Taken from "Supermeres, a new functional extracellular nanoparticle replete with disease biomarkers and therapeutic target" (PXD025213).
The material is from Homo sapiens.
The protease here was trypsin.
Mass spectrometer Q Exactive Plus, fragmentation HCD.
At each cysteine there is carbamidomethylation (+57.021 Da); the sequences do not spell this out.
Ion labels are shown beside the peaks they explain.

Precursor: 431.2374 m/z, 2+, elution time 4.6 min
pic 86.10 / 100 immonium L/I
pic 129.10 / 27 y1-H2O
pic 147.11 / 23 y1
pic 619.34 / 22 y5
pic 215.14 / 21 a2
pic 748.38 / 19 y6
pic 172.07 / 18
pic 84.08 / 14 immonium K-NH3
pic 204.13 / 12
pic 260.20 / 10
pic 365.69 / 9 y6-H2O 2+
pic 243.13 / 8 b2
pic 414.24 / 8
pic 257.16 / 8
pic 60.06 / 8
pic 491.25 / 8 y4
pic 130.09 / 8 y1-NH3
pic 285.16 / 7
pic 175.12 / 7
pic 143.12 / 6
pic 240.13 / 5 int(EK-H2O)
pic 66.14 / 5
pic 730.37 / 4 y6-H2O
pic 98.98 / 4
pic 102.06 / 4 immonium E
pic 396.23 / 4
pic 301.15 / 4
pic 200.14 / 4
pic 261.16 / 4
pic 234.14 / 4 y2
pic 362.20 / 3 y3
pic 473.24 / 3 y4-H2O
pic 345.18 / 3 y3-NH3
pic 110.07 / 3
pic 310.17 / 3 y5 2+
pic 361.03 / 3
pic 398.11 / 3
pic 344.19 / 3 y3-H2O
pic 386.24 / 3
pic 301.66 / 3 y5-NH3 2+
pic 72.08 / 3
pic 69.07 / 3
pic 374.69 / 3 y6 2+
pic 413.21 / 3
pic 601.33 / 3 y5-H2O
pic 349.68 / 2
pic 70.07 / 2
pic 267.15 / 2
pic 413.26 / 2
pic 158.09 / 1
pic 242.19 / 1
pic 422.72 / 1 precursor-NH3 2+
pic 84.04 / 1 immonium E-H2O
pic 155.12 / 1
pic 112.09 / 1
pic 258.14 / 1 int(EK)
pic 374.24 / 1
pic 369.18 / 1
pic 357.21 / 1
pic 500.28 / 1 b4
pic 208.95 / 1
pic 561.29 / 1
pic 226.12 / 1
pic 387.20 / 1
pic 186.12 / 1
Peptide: IEKEQSK - very high
Elemental formula: C36H64N10O14
Theoretical neutral mass: 860.4603 Da
Bonds covered: 6 of 6
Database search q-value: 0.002
Neutral mass: 860.460 Da
Residues the ladder does not order: none